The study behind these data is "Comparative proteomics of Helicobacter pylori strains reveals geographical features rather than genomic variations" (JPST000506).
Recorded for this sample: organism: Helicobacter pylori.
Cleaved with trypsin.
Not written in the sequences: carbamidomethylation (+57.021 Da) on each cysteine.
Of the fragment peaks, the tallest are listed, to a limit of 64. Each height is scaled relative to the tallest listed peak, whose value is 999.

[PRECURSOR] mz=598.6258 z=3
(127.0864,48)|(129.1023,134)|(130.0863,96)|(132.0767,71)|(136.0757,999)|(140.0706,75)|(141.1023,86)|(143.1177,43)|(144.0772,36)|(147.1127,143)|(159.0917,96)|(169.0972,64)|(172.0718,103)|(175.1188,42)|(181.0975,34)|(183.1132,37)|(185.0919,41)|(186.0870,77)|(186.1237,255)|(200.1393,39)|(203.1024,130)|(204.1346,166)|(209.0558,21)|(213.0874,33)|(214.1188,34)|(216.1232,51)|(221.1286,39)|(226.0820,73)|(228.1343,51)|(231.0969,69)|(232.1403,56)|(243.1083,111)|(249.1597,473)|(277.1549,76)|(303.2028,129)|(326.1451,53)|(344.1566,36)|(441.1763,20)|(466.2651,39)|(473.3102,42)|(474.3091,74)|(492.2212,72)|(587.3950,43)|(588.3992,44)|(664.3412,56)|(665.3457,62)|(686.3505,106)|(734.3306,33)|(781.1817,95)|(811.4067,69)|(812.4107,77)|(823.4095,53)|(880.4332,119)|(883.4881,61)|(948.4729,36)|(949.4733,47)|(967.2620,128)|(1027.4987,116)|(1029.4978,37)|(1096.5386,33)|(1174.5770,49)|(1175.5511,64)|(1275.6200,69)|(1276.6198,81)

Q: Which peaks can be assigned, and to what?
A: 147.1127 y1 +K, 303.2028 y3 +GV, 466.2651 y4 +Y, 686.3505 y6 +GY, 823.4095 y7 +H, 880.4332 y8 +G, 1027.4987 y9 +F, 1174.5770 y10 +F, 1275.6200 y11 +T, 277.1549 b2 +YL, 129.1023 y1-H2O, 130.0863 y1-NH3, 249.1597 a2, 200.1393 int LN-CO, 228.1343 int LN, 243.1083 int NQ, 326.1451 int NQT-H2O, 344.1566 int NQT, 441.1763 int GYYG, 136.0757 imm Y, 1276.6198 y11 isotope

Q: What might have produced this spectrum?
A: {"YLNQTFFGHGYYGVK": 0.95}